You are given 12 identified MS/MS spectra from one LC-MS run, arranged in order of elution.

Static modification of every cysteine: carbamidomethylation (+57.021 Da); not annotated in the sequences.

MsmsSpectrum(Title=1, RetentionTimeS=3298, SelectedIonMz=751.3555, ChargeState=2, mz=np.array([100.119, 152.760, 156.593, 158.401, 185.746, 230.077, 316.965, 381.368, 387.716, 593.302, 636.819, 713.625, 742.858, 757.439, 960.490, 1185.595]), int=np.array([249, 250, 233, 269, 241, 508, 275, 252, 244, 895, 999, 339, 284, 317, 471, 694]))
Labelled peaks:
960.490 → y(8)
1185.595 → y(10) +PQ
593.302 → y(10) 2+
636.819 → y(11) 2+ +S
230.077 → b(2) +ND
Top hit: NDSPQTASRPWDK (0.90)
Calculated mass: 1500.6957 Da
Mass error: +0.5 ppm
Bonds covered: 3 of 12
Neutral mass: 1500.696 Da
Residues whose order the peaks leave open: N1-D2, P4-Q5, T6-K13

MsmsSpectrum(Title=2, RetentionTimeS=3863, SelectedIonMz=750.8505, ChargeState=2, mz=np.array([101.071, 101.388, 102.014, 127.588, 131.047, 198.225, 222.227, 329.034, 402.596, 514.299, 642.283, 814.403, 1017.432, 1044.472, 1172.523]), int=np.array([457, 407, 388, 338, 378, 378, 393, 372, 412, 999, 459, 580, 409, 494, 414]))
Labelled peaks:
514.299 → y(4)
814.403 → y(8)
1044.472 → y(10) +DD
1172.523 → y(11) +Q
642.283 → y(12)-NH3 2+
101.071 → Imm-Q
Top hit: LSQQDDGGGEPLER (0.90)
Calculated mass: 1499.6852 Da
Mass error: +0.8 ppm
Bonds covered: 4 of 13
Neutral mass: 1499.686 Da
Residues whose order the peaks leave open: L1-Q3, G7-E10, P11-R14

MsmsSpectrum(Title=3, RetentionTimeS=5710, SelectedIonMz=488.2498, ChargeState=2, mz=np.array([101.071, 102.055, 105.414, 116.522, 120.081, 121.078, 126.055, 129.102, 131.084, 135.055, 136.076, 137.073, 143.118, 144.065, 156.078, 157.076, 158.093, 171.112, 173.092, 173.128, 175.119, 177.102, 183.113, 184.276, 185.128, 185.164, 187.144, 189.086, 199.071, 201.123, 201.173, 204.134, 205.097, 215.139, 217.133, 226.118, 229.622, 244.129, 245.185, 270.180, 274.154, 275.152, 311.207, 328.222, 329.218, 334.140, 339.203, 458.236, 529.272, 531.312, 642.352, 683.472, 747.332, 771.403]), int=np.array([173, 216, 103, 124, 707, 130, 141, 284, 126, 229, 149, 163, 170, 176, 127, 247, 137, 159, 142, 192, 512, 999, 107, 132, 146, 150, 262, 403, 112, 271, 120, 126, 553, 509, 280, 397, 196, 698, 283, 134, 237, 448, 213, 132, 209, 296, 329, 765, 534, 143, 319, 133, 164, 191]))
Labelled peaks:
175.119 → y(1) +R
458.236 → y(4) +PAD
229.622 → y(4) 2+
529.272 → y(5) +A
642.352 → y(6) +L
771.403 → y(7) +E
205.097 → b(2) +GF
334.140 → b(3) +E
158.093 → y(1)-NH3
177.102 → a(2)
102.055 → Imm-E
120.081 → Imm-F
Top hit: GFELAPADR (0.99)
Calculated mass: 974.4821 Da
Mass error: +3.0 ppm
Bonds covered: 5 of 8
Neutral mass: 974.485 Da
Residues whose order the peaks leave open: G1-F2, P6-D8

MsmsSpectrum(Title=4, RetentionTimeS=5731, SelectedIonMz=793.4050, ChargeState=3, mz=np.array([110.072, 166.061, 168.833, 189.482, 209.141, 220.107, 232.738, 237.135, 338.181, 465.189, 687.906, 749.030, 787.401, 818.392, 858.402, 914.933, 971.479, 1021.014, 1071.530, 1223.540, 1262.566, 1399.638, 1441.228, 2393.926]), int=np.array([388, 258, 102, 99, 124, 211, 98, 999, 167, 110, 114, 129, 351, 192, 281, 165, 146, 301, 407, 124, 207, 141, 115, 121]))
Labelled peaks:
818.392 → y(7)
1262.566 → y(11)
1399.638 → y(12) +H
858.402 → y(15) 2+ +STQ
914.933 → y(16) 2+ +I
971.479 → y(17) 2+ +L
1021.014 → y(18) 2+ +V
1071.530 → y(19) 2+ +T
237.135 → b(2) +VH
338.181 → b(3) +T
209.141 → a(2)
787.401 → p-H2O 3+
110.072 → Imm-H
Top hit: VHTVLISTQHDETVTNEEIGR (0.90)
Calculated mass: 2377.1874 Da
Mass error: +2.4 ppm
Bonds covered: 8 of 20
Neutral mass: 2377.193 Da
Residues whose order the peaks leave open: V1-H2, S7-Q9, D11-V14, T15-R21

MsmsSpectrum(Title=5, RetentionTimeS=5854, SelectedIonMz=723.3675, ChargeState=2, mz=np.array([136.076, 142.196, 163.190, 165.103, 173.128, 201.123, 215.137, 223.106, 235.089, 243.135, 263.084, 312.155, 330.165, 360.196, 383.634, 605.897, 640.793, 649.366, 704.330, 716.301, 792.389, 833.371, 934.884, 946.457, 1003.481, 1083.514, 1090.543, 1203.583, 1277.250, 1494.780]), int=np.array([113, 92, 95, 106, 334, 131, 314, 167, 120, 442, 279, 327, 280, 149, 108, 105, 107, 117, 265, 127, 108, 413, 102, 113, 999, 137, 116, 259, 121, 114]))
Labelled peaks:
360.196 → y(3) +ANR
704.330 → y(6) +NTE
833.371 → y(7) +E
946.457 → y(8) +L
1003.481 → y(9) +G
1203.583 → y(11) +SI
243.135 → b(2) +LE
330.165 → b(3) +S
312.155 → b(3)-H2O
215.137 → a(2)
173.128 → SI-CO internal
201.123 → SI internal
Top hit: LESIGLENTEANR (0.99)
Calculated mass: 1444.7158 Da
Mass error: +3.2 ppm
Bonds covered: 7 of 12
Neutral mass: 1444.720 Da
Residues whose order the peaks leave open: L1-E2, N8-E10, A11-R13

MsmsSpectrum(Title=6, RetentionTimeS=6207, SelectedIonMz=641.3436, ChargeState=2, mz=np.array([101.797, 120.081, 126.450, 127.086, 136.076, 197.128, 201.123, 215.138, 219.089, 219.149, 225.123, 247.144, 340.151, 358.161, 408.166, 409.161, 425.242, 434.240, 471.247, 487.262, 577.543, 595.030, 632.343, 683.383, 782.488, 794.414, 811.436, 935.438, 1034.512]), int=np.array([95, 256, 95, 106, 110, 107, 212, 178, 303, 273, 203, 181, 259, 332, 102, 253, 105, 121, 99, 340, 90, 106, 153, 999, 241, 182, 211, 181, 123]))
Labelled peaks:
487.262 → y(4)
683.383 → y(6) +PV
811.436 → y(7) +Q
358.161 → b(3) +ELD
471.247 → b(4) +I
794.414 → y(7)-NH3
225.123 → b(2)-H2O
340.151 → b(3)-H2O
215.138 → a(2)
632.343 → p-H2O 2+
197.128 → PV internal
Top hit: ELDIQPVPSQR (0.90)
Calculated mass: 1280.6725 Da
Mass error: +0.1 ppm
Bonds covered: 4 of 10
Neutral mass: 1280.673 Da
Residues whose order the peaks leave open: E1-D3, P6-V7, P8-R11

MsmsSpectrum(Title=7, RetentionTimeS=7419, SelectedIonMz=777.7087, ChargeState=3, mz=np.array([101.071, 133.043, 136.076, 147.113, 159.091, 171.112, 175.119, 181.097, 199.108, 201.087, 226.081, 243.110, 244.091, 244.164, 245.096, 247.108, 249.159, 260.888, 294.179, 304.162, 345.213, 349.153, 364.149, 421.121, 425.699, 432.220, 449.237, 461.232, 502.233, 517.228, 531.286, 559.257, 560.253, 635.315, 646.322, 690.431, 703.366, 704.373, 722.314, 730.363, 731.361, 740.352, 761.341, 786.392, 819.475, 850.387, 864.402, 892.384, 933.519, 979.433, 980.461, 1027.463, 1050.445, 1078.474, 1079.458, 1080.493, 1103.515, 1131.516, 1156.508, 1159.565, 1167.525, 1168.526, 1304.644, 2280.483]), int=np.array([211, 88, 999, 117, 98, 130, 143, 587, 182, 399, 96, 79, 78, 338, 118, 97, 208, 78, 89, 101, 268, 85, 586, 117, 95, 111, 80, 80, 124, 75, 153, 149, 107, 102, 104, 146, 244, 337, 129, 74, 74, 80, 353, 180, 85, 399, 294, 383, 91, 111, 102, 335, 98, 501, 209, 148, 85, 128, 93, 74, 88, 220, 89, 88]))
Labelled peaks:
147.113 → y(1) +K
244.164 → y(2) +P
345.213 → y(3) +T
704.373 → y(6) +MEV
864.402 → y(7) +C
1027.463 → y(8) +Y
1156.508 → y(9) +E
690.431 → b(6)
819.475 → b(7) +E
933.519 → b(8) +N
531.286 → b(9) 2+ +Q
1304.644 → b(11) +NE
421.121 → CME internal
101.071 → Imm-Q
133.043 → Imm-C(cam)
136.076 → Imm-Y
Top hit: ILNHLVENQNEYCMEVTPK (0.99)
Calculated mass: 2330.1035 Da
Mass error: +0.3 ppm
Bonds covered: 11 of 18
Neutral mass: 2330.104 Da
Residues whose order the peaks leave open: I1-V6, M14-V16
Likely interfering peptide: AEYIWMDGQEGQK, charge 2, m/z 777.85; its peaks: b(2) 201.087, b(3) 364.149, y(6) 646.322, y(7) 761.341, y(8) 892.384

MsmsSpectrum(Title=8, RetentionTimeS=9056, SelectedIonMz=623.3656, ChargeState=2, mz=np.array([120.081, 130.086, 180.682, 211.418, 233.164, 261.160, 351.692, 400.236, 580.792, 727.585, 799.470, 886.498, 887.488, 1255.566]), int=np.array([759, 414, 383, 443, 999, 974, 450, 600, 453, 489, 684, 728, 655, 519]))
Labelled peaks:
799.470 → y(7)
400.236 → y(7) 2+
886.498 → y(8) +S
261.160 → b(2) +IF
233.164 → a(2)
120.081 → Imm-F
Top hit: IFVSPVSDIIR (0.90)
Calculated mass: 1244.7129 Da
Mass error: +3.0 ppm
Bonds covered: 3 of 10
Neutral mass: 1244.717 Da
Residues whose order the peaks leave open: I1-F2, P5-R11

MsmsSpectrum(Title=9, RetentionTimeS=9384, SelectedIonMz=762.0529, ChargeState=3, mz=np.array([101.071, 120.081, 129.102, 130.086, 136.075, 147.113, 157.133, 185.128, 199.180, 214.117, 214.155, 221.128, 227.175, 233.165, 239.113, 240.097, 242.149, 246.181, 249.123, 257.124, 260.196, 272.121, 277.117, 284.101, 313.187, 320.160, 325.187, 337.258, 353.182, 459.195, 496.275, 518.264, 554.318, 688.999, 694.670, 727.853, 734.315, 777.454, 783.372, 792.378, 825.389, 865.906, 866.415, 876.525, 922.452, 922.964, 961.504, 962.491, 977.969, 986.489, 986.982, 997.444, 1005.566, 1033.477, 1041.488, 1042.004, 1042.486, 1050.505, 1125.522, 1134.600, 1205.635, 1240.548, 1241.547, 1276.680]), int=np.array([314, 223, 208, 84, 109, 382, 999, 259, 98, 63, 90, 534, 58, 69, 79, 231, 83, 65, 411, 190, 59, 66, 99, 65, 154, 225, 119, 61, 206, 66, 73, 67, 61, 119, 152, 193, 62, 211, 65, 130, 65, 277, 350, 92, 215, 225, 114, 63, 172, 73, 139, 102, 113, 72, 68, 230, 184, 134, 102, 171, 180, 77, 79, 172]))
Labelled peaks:
147.113 → y(1) +K
246.181 → y(2) +V
496.275 → y(4) +YS
997.444 → y(8)
727.853 → y(12) 2+
792.378 → y(13) 2+ +E
865.906 → y(14) 2+ +F
922.452 → y(15) 2+ +I
986.489 → y(16) 2+ +Q
1050.505 → y(17) 2+ +Q
185.128 → b(2) +AI
313.187 → b(3) +Q
129.102 → y(1)-H2O
130.086 → y(1)-NH3
783.372 → y(13)-H2O 2+
977.969 → y(16)-NH3 2+
1042.004 → y(17)-NH3 2+
157.133 → a(2)
214.155 → IQ-CO internal
242.149 → IQ internal
257.124 → QQ internal
277.117 → FE internal
518.264 → QIFE internal
101.071 → Imm-Q
120.081 → Imm-F
136.075 → Imm-Y
866.415 → y(14) 2+ isotope
Top hit: AIQQIFETLDKDEQEYSVK (0.99)
Calculated mass: 2283.1271 Da
Mass error: +4.3 ppm
Bonds covered: 10 of 18
Neutral mass: 2283.137 Da
Residues whose order the peaks leave open: A1-I2, T8-K11, D12-E15, Y16-S17
Likely interfering peptide: TFAAEEVSSMVLIK, charge 2, m/z 762.91; its peaks: b(2) 249.123, y(2) 260.196, b(3) 320.160, y(7) 777.454, y(8) 876.525, y(9) 1005.566, y(10) 1134.600, y(11) 1205.635, y(12) 1276.680

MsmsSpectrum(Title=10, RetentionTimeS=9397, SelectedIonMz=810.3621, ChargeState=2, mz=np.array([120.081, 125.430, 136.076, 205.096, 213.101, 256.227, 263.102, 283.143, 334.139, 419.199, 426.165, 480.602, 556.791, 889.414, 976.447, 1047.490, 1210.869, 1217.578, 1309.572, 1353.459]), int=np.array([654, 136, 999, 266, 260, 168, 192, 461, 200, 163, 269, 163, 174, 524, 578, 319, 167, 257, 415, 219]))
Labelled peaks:
889.414 → y(7)
976.447 → y(8) +S
1047.490 → y(9) +A
1309.572 → y(11) +DF
426.165 → b(3) +YFD
283.143 → a(2)
263.102 → FD internal
334.139 → DFA internal
120.081 → Imm-F
136.076 → Imm-Y
Top hit: YFDFASPWEQSSR (0.90)
Calculated mass: 1618.7052 Da
Mass error: +2.7 ppm
Bonds covered: 5 of 12
Neutral mass: 1618.710 Da
Residues whose order the peaks leave open: Y1-F2, P7-R13

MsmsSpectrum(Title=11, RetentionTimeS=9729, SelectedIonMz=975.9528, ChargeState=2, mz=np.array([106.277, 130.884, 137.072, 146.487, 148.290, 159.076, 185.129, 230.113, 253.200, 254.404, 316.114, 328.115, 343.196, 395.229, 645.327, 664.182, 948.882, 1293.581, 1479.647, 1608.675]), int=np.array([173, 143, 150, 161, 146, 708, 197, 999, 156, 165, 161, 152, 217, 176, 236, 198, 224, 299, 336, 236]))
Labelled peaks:
395.229 → y(3) +FTK
645.327 → y(5) +SY
1293.581 → y(10)
1479.647 → y(12) +GE
1608.675 → y(13) +E
159.076 → b(2) +SA
230.113 → b(3) +A
343.196 → b(4) +L
185.129 → AL internal
316.114 → EGE internal
Top hit: SAALEGEYEDLQSYFTK (0.90)
Calculated mass: 1949.8895 Da
Mass error: +0.8 ppm
Bonds covered: 7 of 16
Neutral mass: 1949.891 Da
Residues whose order the peaks leave open: S1-A2, G6-E7, Y8-Q12, S13-Y14, F15-K17

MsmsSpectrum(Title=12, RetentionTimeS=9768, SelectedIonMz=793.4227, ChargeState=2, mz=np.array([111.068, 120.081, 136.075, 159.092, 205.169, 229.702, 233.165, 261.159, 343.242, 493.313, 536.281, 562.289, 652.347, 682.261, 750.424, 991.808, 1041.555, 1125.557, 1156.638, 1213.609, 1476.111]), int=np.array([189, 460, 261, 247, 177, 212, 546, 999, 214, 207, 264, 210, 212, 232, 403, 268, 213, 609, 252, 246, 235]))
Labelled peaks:
536.281 → y(4)
750.424 → y(6) +LT
1125.557 → y(9) +PYD
261.159 → b(2) +LF
233.165 → a(2)
120.081 → Imm-F
136.075 → Imm-Y
Top hit: LFLSPYDLTPTYR (0.90)
Calculated mass: 1584.8188 Da
Mass error: +7.6 ppm
Bonds covered: 4 of 12
Neutral mass: 1584.831 Da
Residues whose order the peaks leave open: L1-F2, L3-S4, P5-D7, L8-T9, P10-R13

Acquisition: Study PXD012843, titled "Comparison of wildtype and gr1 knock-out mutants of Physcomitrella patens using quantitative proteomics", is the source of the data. Sample from Physcomitrium patens. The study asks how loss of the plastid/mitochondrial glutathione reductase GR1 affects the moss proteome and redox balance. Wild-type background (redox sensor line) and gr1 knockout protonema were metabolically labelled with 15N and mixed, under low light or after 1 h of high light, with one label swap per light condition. Recorded for this sample: material: protonema; treatment: high light; time: 1 h; mixed genotypes: wild type background (plastid roGFP2 sensor line) and gr1 knockout. Proteins were digested with trypsin. The instrument was Q Exactive, and the fragmentation method was HCD.